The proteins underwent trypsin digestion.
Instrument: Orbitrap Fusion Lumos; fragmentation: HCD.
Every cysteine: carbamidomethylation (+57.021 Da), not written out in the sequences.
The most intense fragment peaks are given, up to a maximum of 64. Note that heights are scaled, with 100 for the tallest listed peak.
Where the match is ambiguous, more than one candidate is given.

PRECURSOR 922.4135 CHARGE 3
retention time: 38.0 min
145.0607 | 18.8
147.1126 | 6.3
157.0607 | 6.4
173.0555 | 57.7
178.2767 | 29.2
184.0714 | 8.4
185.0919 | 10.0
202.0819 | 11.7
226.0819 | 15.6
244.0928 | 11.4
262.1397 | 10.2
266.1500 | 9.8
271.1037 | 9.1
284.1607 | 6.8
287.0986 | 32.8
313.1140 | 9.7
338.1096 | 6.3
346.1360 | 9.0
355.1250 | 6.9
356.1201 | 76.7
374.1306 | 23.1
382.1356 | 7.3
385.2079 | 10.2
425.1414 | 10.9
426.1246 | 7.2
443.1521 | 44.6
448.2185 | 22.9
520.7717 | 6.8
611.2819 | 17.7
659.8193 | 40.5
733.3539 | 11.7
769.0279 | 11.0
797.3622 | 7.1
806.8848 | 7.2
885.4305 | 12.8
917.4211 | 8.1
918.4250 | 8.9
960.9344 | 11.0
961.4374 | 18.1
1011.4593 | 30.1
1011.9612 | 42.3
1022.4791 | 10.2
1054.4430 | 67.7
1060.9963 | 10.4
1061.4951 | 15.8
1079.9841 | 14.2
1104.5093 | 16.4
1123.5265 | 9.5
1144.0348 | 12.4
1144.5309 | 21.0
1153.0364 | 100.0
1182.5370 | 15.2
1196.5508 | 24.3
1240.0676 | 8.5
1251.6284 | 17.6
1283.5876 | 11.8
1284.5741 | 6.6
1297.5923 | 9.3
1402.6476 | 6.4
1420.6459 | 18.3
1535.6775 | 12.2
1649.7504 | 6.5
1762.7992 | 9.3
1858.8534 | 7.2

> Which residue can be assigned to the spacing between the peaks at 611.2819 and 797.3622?
The difference is 186.0803, which corresponds to tryptophan (W), residue mass 186.0793.

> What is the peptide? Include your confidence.
* (+43.01)-ENSSPSVTSANLDHTKPCWYWDK | 0.90

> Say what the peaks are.
ion	m/z
a1	145.06
y1	147.11
b1	173.06
internal NS-H2O	184.07
internal SP	185.09
internal NS	202.08
y2	262.14
internal PSV-H2O	266.15
internal PSV	284.16
b2	287.10
a3	346.14
b3-H2O	356.12
b3	374.13
internal PSVT	385.21
b4-H2O	443.15
y3	448.22
y4	611.28
y5	797.36
y14^2	917.42
y15^2	960.93
y15^2 isotope	961.44
y16^2	1011.46
y16^2 isotope	1011.96
y7	1054.44
y17^2	1061.00
y17^2 isotope	1061.50
y18^2	1104.51
y19-H2O^2	1144.03
y19-NH3^2	1144.53
y19^2	1153.04
y8	1182.54
y20^2	1196.55
y21^2	1240.07
y9	1283.59
y10	1420.65
y11	1535.68
y13	1762.80

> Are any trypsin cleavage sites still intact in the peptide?
No missed sites.

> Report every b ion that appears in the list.
b1, b2 and b3.

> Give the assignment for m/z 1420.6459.
m/z 1420.6459 corresponds to y10, i.e. the last 10 residues (HTKPCWYWDK), charge 1+.